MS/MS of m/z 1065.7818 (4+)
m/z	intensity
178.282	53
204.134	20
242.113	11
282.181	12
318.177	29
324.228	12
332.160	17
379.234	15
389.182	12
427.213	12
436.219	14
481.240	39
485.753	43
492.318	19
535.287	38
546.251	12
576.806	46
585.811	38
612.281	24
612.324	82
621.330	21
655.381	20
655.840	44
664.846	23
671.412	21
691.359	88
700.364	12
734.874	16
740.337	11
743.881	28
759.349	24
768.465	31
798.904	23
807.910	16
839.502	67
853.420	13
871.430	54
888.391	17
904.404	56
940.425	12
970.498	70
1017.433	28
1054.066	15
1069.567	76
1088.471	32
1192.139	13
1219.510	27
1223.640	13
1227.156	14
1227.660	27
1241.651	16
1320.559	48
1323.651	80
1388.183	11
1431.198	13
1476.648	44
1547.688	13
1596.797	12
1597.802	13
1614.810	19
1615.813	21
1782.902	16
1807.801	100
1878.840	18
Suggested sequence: HGALDYTIVVTASASQPAPLLYLAPYAGVTMAEEFMYNGK
Probability: 99%
Formula: C195H295N45O58S2
Theoretical neutral mass: 4259.0959 Da
Precursor mass error: +0.5 ppm
Intensity explained: 88%
Bond coverage: 24 of 39
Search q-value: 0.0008
Source protein: ATP synthase subunit alpha (atpA, P37808)
Residues: 215-254
Organism: Bacillus subtilis
Observed mass: 4259.098 Da
Stretches of unproven order: H1-I8, P17-A18, P19-L23, P25-Y26, G28-V29, G39-K40
Labelled peaks: 204.134 y2; 318.177 y3; 481.240 y4; 612.281 y5; 759.349 y6; 888.391 y7; 1017.433 y8; 1088.471 y9; 1219.510 y10; 1320.559 y11; 1476.648 y13; 1547.688 y14; 1807.801 y16; 904.404 y16^2; 1878.840 y17; 1323.651 y24^2; 1431.198 y26^2; 871.430 b8; 436.219 b8^2; 970.498 b9; 485.753 b9^2; 1069.567 b10; 535.287 b10^2; 585.811 b11^2; 1241.651 b12; 621.330 b12^2; 664.846 b13^2; 700.364 b14^2; 743.881 b15^2; 1614.810 b16; 807.910 b16^2; 1782.902 b18; 1227.156 b24^2; 740.337 b7-18; 853.420 b8-18; 427.213 b8-18^2; 576.806 b11-18^2; 1223.640 b12-18; 612.324 b12-18^2; 655.840 b13-18^2; 691.359 b14-18^2; 734.874 b15-18^2; 1596.797 b16-18; 798.904 b16-18^2; 282.181 internal-APL; 324.228 internal-PLL; 332.160 internal-APY; 379.234 internal-PAPL; 389.182 internal-PYAG; 492.318 internal-PAPLL; 655.381 internal-PAPLLY; 671.412 internal-PLLYLA; 1227.660 b24^2 13C; 1597.802 b16-18 13C; 1615.813 b16 13C

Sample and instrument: The sample analysed here came from Bacillus subtilis subsp. subtilis str. 168. Cells crosslinked in suspension with DSSO, lysed; soluble proteome fractionated by protein SEC into pools; tryptic digestion; crosslinked peptides enriched by SCX and separated by peptide SEC; Orbitrap Fusion Lumos or Q Exactive HF LC-MS/MS. The sample: strain: 168; material: cells, soluble proteome; treatment: in-cell crosslinking with DSSO; extract: crosslinked peptides enriched by cation exchange and size exclusion chromatography. The proteins underwent trypsin digestion. Instrument for these spectra: Orbitrap Fusion Lumos.